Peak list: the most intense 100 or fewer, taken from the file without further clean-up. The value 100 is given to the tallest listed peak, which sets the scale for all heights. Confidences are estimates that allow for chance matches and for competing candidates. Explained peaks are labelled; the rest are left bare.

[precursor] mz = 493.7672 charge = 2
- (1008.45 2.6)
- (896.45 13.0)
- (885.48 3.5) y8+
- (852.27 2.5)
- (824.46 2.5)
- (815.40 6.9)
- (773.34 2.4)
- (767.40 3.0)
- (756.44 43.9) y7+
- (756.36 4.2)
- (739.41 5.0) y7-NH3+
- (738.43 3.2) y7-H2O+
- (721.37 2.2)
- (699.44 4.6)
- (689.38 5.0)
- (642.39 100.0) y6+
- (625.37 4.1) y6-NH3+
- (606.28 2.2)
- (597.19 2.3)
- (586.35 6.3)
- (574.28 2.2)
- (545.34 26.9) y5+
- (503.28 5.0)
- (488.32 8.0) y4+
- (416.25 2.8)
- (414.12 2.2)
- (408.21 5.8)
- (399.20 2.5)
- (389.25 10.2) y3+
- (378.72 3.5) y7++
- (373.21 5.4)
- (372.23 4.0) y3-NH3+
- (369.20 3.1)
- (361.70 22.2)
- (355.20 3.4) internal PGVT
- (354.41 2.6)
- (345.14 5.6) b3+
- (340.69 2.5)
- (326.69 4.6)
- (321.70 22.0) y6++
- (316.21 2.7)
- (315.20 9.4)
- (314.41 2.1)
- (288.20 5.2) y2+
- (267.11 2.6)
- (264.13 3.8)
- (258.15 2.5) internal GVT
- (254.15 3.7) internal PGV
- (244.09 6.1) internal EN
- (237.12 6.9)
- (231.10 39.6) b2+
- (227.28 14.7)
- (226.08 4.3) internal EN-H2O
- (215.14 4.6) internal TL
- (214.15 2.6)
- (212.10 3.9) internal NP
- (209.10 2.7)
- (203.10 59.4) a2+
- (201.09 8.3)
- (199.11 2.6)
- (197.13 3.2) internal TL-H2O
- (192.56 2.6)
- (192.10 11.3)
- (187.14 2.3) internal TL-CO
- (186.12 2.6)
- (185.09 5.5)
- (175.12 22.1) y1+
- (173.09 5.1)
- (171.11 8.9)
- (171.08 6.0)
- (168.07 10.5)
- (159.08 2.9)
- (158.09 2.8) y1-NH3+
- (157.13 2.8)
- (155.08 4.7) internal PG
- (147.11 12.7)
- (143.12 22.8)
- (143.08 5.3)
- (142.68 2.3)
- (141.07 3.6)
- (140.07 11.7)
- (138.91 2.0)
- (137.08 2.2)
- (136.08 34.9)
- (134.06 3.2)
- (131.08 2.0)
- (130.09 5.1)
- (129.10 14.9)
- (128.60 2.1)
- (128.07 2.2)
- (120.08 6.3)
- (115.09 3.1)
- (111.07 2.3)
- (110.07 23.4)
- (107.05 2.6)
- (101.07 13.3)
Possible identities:
  TENPGVTLR	near certain, 99%
Chemical formula: C41H71N13O15; Monoisotopic mass: 985.5193 Da; Error: +0.6 ppm; Bond coverage: 8 of 8; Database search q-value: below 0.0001; Neutral mass: 985.520 Da; Order taken from the database: none

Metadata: The digestion used trypsin. Spectra were acquired by HCD fragmentation.